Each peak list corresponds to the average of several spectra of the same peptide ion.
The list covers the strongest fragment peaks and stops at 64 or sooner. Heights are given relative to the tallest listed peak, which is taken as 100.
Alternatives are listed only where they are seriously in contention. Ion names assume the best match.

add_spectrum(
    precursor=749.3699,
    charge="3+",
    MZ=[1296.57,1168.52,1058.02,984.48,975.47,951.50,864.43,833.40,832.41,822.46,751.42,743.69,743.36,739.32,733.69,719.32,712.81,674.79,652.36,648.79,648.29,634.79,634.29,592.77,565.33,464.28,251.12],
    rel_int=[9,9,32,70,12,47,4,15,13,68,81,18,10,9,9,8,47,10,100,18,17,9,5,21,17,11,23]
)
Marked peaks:
y4: 464.28
y5: 565.33
y6: 652.36
y7: 751.42
y8: 822.46
y9: 951.50
y18++: 984.48
y19++: 1058.02
b6: 719.32
b7: 832.41
b11++: 648.29
b12++: 712.81
y18-H2O++: 975.47
b13-H2O++: 739.32
a2: 251.12
parent-H2O+++: 743.36
parent-NH3+++: 743.69
b11++ 13C: 648.79
Top hit: MFGFVHLYN(+0.98)GQEAVSTGFIK (95%)
Order taken from the database: G3-H6, Y8-Q11, G17-K20

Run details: Material from Zea mays was analysed. Ions fragmented via CID.